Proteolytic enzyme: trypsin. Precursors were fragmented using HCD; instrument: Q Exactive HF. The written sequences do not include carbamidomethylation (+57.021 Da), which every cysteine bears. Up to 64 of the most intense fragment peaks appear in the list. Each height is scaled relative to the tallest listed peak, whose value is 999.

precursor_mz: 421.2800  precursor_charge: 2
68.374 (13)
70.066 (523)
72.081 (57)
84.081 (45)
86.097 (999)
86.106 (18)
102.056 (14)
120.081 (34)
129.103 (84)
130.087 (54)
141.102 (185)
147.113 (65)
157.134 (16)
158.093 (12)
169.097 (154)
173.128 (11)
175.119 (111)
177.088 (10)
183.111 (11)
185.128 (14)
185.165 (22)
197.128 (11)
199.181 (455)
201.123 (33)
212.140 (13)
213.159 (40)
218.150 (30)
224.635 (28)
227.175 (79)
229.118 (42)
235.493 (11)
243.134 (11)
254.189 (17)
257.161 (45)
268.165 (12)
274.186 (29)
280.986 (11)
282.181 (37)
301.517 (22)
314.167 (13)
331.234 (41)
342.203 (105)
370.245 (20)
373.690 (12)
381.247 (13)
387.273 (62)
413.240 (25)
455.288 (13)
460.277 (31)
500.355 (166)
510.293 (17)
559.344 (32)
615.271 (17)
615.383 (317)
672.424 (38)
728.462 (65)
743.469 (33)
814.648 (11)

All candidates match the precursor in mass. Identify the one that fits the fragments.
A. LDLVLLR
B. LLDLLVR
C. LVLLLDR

B
Count of matched b and y ions: 5 for A, 9 for B and 3 for C.

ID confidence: 95%
Labelled peaks: 175.119 -> y1; 274.186 -> y2; 387.273 -> y3; 500.355 -> y4; 615.383 -> y5; 728.462 -> y6; 227.175 -> b2; 342.203 -> b3; 455.288 -> b4; 158.093 -> y1-NH3; 257.161 -> y2-NH3; 370.245 -> y3-NH3; 199.181 -> a2; 185.165 -> int. LV-CO; 201.123 -> int. LD-CO; 213.159 -> int. LV; 229.118 -> int. LD; 72.081 -> imm V; 86.097 -> imm L/I